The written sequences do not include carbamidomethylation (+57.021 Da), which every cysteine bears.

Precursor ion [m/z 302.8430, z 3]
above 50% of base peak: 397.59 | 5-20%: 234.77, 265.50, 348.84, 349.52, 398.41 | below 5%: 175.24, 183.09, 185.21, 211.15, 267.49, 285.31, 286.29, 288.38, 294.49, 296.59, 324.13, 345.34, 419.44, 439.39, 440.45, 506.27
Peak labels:
* 234.77 = y4++
* 348.84 = y6++ +LD
* 397.59 = y7++ +P
* 265.50 = y7+++
* 211.15 = b2 +IP
* 324.13 = b3 +L
* 439.39 = b4 +D
Putative peptide: IPLDVGHR
Conf.: very strong
Modified residues: none | Molecular formula: C40H67N13O11 | Protein: Glycerophosphocholine phosphodiesterase GPCPD1 (Gpcpd1, Q8C0L9) | Location: 320-327 | Organism: Mus musculus | Precursor neutral mass: 905.507 Da

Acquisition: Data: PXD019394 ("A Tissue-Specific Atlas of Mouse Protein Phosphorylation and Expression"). The sample was prepared from Mus musculus. Digestion was done with trypsin. Run on LTQ Orbitrap, fragmented with CID. The fragment scans are low resolution (about ±0.5 m/z).